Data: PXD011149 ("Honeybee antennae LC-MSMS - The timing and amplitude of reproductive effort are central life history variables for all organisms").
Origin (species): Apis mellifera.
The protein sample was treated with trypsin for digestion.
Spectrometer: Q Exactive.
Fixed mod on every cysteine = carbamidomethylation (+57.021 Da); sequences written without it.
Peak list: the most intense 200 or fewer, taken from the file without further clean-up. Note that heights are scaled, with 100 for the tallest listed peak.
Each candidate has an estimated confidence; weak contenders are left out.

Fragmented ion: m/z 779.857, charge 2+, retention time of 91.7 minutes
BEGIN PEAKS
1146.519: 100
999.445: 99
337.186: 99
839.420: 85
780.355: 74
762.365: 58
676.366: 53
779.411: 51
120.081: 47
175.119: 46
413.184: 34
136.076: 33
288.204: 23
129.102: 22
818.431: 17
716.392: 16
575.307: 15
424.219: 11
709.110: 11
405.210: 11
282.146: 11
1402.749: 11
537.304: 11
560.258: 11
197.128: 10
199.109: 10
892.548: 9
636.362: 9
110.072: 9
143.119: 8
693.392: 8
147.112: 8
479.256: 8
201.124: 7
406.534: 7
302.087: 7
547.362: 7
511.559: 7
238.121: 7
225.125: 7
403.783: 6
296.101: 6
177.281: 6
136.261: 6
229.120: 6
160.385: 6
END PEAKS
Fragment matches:
120.081	F immonium
136.076	Y immonium
175.119	y1
197.128	a2
225.125	b2
282.146	b3
405.210	y3
413.184	b4
560.258	b5
575.307	y5
676.366	y6
839.420	y7
999.445	y8
1146.519	y9
Leading candidate: [-17.0265]-QIGMFCYTGLTER
Estimated confidence: secure
Other possibilities: n/a
Molecular formula: C68H103N17O21S2
Bonds covered: 9 of 12
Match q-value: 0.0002
Organism: Apis mellifera
Neutral mass: 1557.699 Da
Residues whose order the peaks leave open: Q1-I2, G9-L10, T11-E12